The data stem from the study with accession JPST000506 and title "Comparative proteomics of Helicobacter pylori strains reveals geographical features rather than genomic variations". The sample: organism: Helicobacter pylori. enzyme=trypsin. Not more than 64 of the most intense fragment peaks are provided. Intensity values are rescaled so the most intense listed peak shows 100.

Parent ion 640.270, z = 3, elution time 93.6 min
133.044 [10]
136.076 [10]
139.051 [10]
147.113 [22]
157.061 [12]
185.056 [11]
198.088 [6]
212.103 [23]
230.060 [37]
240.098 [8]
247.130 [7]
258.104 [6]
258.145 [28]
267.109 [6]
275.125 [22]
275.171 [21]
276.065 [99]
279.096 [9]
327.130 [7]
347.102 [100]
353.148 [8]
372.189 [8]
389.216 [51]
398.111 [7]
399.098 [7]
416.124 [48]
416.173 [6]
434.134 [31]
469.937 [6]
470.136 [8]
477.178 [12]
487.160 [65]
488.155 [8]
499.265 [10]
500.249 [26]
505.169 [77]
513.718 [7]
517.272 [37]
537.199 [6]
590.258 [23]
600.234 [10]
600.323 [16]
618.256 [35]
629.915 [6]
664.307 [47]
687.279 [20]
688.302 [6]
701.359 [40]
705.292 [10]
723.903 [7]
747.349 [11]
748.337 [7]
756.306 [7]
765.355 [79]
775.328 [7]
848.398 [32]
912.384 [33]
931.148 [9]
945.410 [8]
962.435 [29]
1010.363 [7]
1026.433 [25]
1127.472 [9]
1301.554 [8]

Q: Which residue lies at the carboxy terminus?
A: K = lysine.

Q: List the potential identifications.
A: C[Carbamidomethyl]DASAISSTNM[Oxidation]TM[Oxidation]QNQK, firm, 99%

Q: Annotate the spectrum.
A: 133.044: a1, 147.113: y1, 258.145: y2-NH3, 275.171: y2, 276.065: b2, 347.102: b3, 372.189: y3-NH3, 389.216: y3, 416.124: b4-H2O, 434.134: b4, 477.178: a5, 487.160: b5-H2O, 499.265: y4-H2O, 500.249: y4-NH3, 505.169: b5, 513.718: y8++, 517.272: y4, 590.258: a6, 618.256: b6, 664.307: y5, 687.279: b7-H2O, 701.359: y6-CH4SO, 705.292: b7, 747.349: y6-H2O, 748.337: y6-NH3, 765.355: y6, 848.398: y7-CH4SO, 912.384: y7, 962.435: y8-CH4SO, 1026.433: y8, 1127.472: y9, 1301.554: y11

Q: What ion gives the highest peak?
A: What appears at m/z 347.102 is b3, namely the first 3 residues (CDA), charge 1+.

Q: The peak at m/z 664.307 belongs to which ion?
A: m/z 664.307 = y5; the last 5 residues (MQNQK), charge 1+.

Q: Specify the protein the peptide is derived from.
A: Outer membrane protein (F7209_00005, A0ABD6HGU0, Helicobacter pylori), residues 309 to 325 (shared; other genes: 2).

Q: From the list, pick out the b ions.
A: b2, b3, b4, b5, b6 and b7.